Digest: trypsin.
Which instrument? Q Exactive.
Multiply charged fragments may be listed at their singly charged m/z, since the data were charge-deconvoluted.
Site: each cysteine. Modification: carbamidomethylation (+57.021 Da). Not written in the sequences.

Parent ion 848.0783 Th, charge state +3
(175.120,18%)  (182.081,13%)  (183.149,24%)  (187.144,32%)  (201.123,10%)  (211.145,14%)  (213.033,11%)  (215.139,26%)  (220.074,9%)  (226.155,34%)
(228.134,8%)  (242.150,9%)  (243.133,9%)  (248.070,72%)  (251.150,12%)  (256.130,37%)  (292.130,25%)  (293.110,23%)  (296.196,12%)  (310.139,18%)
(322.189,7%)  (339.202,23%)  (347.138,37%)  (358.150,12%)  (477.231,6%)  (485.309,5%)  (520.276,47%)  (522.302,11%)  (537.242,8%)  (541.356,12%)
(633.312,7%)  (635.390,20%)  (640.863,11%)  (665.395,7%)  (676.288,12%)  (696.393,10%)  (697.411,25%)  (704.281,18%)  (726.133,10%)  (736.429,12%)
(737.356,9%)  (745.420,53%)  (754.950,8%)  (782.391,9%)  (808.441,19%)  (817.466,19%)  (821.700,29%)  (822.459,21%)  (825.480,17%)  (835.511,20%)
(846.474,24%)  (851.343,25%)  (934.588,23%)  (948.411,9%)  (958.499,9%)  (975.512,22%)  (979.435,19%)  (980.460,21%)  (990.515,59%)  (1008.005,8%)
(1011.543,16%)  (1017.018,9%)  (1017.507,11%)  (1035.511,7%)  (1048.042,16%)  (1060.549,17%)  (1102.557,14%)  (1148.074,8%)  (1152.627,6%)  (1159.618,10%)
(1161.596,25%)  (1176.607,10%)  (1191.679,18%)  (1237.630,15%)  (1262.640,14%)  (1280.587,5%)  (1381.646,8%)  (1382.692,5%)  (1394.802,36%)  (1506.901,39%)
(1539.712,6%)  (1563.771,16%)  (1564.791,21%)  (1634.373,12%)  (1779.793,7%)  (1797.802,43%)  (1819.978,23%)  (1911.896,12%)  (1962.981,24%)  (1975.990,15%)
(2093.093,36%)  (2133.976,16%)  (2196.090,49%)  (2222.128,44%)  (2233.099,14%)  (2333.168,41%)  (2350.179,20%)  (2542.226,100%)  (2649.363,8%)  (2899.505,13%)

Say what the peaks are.
2542.226 precursor, 248.070 b2, 745.420 y6, 2196.090 y18, 520.276 y4, 1797.802 b15, 347.138 b3, 1161.596 y9, 292.130 y2-H2O, 851.343 b7, 846.474 y7, 339.202 internal PLQ, 293.110 y2-NH3, 975.512 y8, 979.435 b8, 704.281 b6, 310.139 y2, 1563.771 y13, 1975.990 y16, 1262.640 y10, 2233.099 b19, 182.081 y1, 358.150 internal YGH, 676.288 a6, 782.391 y13++, 220.074 a2, 958.499 y8-NH3, 1017.018 y17++, 1008.005 y17-H2O++, 1381.646 b12, 1148.074 y19++, 1779.793 b15-H2O, 1280.587 b11

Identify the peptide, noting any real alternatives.
SCVYGHFKPGFTWETPKPLQY
P(correct): 0.99
Not ruled out: none

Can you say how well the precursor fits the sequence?
We calculate m/z 848.0790, so the error is -0.8 ppm.

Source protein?
S-adenosylmethionine synthase (NEMVEDRAFT_v1g237177, A7SEP5), residues 387 to 407.

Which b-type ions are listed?
b2, b3, b6, b7, b8, b11, b12, b15 and b19.

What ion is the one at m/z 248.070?
m/z 248.070 is labelled b2, which refers to the first 2 residues (SC), charge 1+.